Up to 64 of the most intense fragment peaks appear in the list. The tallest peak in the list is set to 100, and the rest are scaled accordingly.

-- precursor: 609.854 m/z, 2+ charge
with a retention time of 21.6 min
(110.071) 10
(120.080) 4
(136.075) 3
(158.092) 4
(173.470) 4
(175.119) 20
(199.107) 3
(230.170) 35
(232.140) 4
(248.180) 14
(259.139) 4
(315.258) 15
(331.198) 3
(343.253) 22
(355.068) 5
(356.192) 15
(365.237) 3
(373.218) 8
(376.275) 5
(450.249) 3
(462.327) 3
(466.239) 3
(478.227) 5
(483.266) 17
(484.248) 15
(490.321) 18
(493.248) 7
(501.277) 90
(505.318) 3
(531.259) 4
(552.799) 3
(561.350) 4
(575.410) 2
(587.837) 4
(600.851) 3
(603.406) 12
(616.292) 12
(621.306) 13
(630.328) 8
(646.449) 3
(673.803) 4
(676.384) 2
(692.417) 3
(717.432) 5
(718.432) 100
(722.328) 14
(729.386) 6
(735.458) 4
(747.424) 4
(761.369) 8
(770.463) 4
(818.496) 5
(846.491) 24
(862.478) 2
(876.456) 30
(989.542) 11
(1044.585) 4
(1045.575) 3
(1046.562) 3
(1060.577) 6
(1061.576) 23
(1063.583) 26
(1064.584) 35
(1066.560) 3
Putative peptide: [TMT6plex]-IFIDQPTR
P(correct): 0.99
Modifications: a TMT 6/10/11-plex tag on the N-terminus | Formula: C53[13C]4H92N13[15N]O15 | Calculated mass: 1217.6971 Da | Bonds covered: 6 of 7 | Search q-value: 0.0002 | Species: Chaetomium thermophilum | Measured neutral mass: 1217.693 Da | Order not fixed by the main ion series: P6-T7
Ions assigned: 120.08 [immonium F] | 158.09 [y(1)-NH3+] | 175.12 [y(1)+] | 199.11 [internal PT] | 230.17 [cleaved tag] | 259.14 [y(2)-NH3+] | 315.26 [a(1)+] | 343.25 [b(1)+] | 356.19 [y(3)-NH3+] | 373.22 [y(3)+] | 462.33 [a(2)+] | 483.27 [y(4)-H2O+] | 484.25 [y(4)-NH3+] | 490.32 [b(2)+] | 501.28 [y(4)+] | 575.41 [a(3)+] | 600.85 [p-H2O++] | 603.41 [b(3)+] | 718.43 [b(4)+] | 729.39 [y(6)+] | 818.50 [a(5)+] | 846.49 [b(5)+] | 876.46 [y(7)+] | 1044.59 [b(7)+]

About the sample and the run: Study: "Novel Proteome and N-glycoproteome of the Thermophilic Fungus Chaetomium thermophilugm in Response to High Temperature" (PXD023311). The sample was obtained from Thermochaetoides thermophila. Proteins were digested with trypsin. The instrument in this experiment was Q Exactive Plus; ions were fragmented by HCD.